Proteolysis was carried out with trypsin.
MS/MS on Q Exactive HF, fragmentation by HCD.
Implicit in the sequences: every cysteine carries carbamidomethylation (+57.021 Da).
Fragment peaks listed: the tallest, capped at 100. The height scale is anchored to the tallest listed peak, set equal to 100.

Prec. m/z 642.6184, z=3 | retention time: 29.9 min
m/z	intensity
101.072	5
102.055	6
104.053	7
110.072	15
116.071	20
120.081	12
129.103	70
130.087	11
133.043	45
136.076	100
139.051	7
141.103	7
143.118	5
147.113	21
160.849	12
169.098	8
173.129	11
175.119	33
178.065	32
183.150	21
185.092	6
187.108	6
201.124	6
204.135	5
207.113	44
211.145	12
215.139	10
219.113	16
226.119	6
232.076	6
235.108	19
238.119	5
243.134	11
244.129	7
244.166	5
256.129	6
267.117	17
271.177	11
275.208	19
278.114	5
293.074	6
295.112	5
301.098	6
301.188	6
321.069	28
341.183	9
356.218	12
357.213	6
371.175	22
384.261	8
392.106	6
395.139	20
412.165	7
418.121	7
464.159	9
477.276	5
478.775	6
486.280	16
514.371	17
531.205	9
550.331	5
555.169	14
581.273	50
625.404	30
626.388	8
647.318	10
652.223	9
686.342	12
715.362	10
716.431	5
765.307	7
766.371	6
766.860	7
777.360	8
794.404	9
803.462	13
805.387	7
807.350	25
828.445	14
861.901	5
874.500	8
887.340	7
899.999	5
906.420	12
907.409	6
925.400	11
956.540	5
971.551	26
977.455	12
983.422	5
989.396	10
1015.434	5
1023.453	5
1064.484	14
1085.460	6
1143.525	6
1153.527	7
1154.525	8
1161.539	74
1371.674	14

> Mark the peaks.
- 129.103: y1-H2O
- 130.087: y1-NH3
- 133.043: immonium C(cam)
- 136.076: immonium Y
- 147.113: y1
- 187.108: y3-NH3^2
- 207.113: a2
- 235.108: b2
- 238.119: int. PSA-H2O
- 256.129: int. PSA
- 275.208: y2
- 341.183: int. PDK
- 371.175: int. CPL
- 392.106: int. ACC
- 395.139: b3
- 418.121: int. CCP
- 531.205: int. CCPL
- 555.169: b4
- 581.273: y10^2
- 647.318: y5
- 652.223: b5
- 686.342: y12^2
- 765.307: b6
- 807.350: y6
- 906.420: y7
- 977.455: y8
- 1064.484: y9
- 1143.525: y10-H2O
- 1161.539: y10
- 1371.674: y12

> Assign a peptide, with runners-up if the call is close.
YACCPLPSAVCCPDKK
Conf.: 99%
Alternatives: n/a

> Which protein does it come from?
Progranulin-like (LOC116298313, A0A6P8IC93, Actinia tenebrosa), residues 306 to 321.